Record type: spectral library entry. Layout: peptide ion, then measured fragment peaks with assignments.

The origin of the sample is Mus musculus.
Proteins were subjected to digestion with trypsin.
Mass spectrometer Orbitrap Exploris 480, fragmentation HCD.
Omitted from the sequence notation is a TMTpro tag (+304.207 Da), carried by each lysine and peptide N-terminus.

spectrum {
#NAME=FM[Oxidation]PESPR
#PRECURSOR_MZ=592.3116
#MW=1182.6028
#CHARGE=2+
560.313 ... 100 "parent-CH4SO++"
964.499 ... 50
959.482 ... 45
424.291 ... 42 "a1"
958.482 ... 42
963.494 ... 38
962.492 ... 32
226.611 ... 28
359.206 ... 23 "y3"
583.287 ... 22
175.120 ... 22 "y1"
255.147 ... 18 "y2-NH3"
957.485 ... 16
452.286 ... 16 "b1"
585.303 ... 15 "y5"
272.173 ... 13 "y2"
761.419 ... 11 "b4-CH4SO"
599.322 ... 10 "b2"
230.172 ... 9
668.339 ... 9 "y6-CH4SO"
342.179 ... 9 "y3-NH3"
542.260 ... 9
535.324 ... 9 "b2-CH4SO"
848.453 ... 7 "b5-CH4SO"
305.215 ... 7 "intact tag"
158.093 ... 6 "y1-NH3"
584.800 ... 6
1023.481 ... 5
287.137 ... 5
575.264 ... 5
942.454 ... 5
1028.494 ... 5
451.323 ... 5
1027.495 ... 5
947.475 ... 5
890.454 ... 5
1022.480 ... 5
641.316 ... 5
136.076 ... 5
227.104 ... 4
567.291 ... 4 "y5-H2O"
941.485 ... 4
815.408 ... 4
314.136 ... 4 "int(PES)"
808.410 ... 4
270.158 ... 4
993.496 ... 4
626.306 ... 4
651.313 ... 4
120.081 ... 3 "immonium F"
233.181 ... 3
216.099 ... 3
568.274 ... 3 "y5-NH3"
289.134 ... 3
987.475 ... 3
733.425 ... 3
990.487 ... 3
992.495 ... 3
888.445 ... 3
212.140 ... 3
1026.489 ... 3
946.469 ... 3
945.469 ... 3
514.228 ... 3
}
Probability correct: 99%